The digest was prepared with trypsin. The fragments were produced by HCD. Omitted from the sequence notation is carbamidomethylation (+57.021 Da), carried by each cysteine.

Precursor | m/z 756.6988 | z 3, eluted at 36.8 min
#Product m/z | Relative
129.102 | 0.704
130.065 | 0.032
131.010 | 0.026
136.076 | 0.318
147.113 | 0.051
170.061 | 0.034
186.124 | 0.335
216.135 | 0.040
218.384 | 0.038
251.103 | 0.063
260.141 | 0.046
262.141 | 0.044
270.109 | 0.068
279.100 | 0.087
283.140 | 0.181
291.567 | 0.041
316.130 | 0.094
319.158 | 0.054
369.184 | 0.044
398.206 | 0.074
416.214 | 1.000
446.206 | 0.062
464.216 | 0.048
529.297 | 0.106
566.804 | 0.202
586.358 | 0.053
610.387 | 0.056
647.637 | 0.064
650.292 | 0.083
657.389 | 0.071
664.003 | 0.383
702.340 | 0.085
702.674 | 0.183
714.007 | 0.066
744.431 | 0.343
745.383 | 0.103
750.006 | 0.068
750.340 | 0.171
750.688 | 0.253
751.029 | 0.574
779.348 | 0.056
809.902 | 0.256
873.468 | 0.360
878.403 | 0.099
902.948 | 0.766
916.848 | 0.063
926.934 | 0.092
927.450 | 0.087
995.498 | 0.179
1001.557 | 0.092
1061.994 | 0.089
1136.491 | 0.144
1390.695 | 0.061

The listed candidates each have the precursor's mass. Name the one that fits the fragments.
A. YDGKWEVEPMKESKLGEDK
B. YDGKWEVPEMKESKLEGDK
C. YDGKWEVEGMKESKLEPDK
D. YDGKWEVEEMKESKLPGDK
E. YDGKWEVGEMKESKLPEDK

Candidate D, YDGKWEVEEMKESKLPGDK.

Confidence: 99%
Matched peaks: 416.214 y4, 902.948 y15^2, 129.102 y1-18, 751.029 precursor-17^3, 664.003 y17^3, 873.468 y8, 744.431 y7, 186.124 int(GK), 136.076 Y immonium, 809.902 y14^2, 750.688 precursor-18^3, 566.804 y10^2, 702.674 y18^3+i, 995.498 y17^2, 1136.491 b9, 529.297 y5, 745.383 y13^2, 878.403 b7, 316.130 int(WE), 1001.557 y9, 926.934 b15^2, 279.100 b2, 702.340 y18^3, 650.292 b5, 398.206 y4-18, 657.389 y6, 270.109 int(PGD), 251.103 a2, 446.206 b4-18, 1390.695 y12, 779.348 b6, 319.158 y3, 147.113 y1, 464.216 b4, 260.141 int(MK), 262.141 y2, 216.135 int(SK)